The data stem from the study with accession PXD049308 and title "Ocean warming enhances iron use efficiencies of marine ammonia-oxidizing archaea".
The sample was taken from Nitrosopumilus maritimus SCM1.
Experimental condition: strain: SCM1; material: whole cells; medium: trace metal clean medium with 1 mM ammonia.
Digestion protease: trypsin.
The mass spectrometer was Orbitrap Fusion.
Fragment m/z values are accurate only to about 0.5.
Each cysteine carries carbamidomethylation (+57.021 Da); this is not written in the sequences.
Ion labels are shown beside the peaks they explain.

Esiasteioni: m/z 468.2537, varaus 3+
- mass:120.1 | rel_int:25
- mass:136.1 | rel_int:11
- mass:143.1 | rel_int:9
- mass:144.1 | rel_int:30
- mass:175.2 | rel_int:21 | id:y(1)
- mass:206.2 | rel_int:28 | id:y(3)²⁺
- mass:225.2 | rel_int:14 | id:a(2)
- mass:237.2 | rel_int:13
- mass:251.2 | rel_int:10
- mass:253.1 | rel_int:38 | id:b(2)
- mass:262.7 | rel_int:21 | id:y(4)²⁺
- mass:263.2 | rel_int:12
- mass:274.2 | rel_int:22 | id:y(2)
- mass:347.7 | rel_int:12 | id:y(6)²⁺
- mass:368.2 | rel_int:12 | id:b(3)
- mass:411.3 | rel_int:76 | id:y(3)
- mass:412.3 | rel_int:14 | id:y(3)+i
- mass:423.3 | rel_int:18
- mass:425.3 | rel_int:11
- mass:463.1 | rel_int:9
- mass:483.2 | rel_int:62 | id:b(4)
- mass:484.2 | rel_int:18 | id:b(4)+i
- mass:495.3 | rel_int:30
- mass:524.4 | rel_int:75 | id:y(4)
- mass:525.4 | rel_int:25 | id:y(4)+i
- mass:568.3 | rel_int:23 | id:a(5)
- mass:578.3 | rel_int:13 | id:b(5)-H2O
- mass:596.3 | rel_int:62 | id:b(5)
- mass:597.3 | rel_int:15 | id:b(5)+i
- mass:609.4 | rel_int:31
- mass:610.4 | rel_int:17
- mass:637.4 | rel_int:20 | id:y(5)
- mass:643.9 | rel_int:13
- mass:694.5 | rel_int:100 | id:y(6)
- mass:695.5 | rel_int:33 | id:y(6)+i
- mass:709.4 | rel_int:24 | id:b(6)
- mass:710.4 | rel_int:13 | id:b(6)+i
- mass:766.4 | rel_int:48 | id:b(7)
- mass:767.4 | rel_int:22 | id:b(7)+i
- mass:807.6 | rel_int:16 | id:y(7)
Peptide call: DHDDILGILHVR (0.99)
PTMs: none; Calculated monoisotopic mass: 1401.7365 Da; Matched intensity: 77%; Neutral mass: 1401.739 Da